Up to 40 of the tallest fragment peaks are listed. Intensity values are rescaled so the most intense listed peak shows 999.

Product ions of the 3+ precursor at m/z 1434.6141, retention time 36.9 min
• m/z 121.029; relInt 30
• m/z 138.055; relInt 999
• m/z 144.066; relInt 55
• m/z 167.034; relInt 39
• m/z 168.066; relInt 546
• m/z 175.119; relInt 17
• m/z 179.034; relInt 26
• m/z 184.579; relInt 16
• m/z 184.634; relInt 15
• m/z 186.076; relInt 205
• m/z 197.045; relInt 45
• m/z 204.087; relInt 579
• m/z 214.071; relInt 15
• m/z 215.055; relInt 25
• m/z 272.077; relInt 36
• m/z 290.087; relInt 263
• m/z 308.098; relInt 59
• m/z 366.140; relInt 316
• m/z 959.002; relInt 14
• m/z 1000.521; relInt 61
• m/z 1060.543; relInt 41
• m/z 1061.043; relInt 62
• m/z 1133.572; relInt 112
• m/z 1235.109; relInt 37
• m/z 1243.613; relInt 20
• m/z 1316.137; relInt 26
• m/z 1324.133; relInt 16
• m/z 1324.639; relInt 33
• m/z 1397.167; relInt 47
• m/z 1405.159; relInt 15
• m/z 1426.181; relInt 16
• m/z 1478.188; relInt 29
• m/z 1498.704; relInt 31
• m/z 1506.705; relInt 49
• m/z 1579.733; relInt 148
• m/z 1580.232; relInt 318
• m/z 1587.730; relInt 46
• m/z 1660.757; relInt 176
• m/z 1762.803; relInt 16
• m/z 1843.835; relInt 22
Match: no confident match
Observed mass: 4300.820 Da

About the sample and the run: The specimen is from Mus musculus. Plasma depleted of albumin, transferrin and IgG, TMT 10-plex labelled, peptides fractionated by HiRIEF (IPG 3-10), then LC-MS/MS on Q Exactive HF. Sample conditions: strain: NOD; fraction: HiRIEF fraction 02. Enzymatic digestion was performed using trypsin. Note that the data were acquired on Q Exactive HF with HCD fragmentation.